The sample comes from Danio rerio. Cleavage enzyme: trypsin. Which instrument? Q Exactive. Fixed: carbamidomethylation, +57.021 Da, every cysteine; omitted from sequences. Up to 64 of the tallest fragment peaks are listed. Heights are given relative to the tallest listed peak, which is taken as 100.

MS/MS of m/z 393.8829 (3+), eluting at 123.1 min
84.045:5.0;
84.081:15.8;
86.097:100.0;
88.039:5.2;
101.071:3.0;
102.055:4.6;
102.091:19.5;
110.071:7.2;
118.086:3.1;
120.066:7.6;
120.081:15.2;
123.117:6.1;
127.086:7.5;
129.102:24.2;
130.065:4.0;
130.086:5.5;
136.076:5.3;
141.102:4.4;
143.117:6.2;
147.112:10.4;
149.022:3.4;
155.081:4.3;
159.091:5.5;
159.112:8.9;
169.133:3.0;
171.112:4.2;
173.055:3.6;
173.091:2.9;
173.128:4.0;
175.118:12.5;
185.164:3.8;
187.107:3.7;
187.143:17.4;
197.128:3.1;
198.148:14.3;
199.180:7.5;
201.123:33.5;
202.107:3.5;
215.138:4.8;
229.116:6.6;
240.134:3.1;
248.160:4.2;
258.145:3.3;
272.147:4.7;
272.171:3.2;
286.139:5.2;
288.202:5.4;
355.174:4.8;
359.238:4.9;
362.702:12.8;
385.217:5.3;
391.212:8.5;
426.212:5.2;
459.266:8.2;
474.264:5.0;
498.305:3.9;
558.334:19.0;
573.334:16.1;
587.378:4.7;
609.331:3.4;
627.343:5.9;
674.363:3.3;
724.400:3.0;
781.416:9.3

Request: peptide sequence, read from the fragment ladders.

The 3+ precursor ion, m/z 393.8829, has neutral mass 1178.627 Da.

y series | from C-terminus | start H2O + H+ (19.018):
y1 147.112: +128.094 = K
y2 248.160: +101.048 = T
y3 385.217: +137.057 = H
y4 498.305: +113.088 = L/I
y5 627.343: +129.038 = E
y6 724.400: +97.057 = P
y7 781.416: +57.016 = G
Last y ion to whole peptide (MH+): 398.22 = a gap of unknown composition

Start at 1.007 (a proton) and follow the b series from the N-terminus:
b2 173.055: +172.048 = possibly D + G (order not shown)
b3 286.139: +113.084 = L/I

Joining the ladders at b 286.139 and y 781.416: 113.09 = L/I

That gives <172.048>LLGPELHTK; these steps do not settle the rest. L is written for L/I.

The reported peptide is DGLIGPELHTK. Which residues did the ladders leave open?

- DG: calculated 172.048, observed 172.048
Whole peptide: calculated 1178.630 Da, measured 1178.627.

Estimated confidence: near certain, 99%
Matched peaks:
| m/z | ion |
|---|---|
| 86.097 | L/I immonium |
| 129.102 | y1-H2O |
| 84.081 | K-NH3 immonium |
| 362.702 | y6^2+ |
| 147.112 | y1 |
| 781.416 | y7 |
| 391.212 | y7^2+ |
| 110.071 | H immonium |
| 627.343 | y5 |
| 130.086 | y1-NH3 |
| 385.217 | y3 |
| 88.039 | a1 |
| 286.139 | b3 |
| 84.045 | E-H2O immonium |
| 102.055 | E immonium |
| 248.160 | y2 |
| 498.305 | y4 |
| 173.055 | b2 |
| 609.331 | y5-H2O |
| 258.145 | a3 |
| 724.400 | y6 |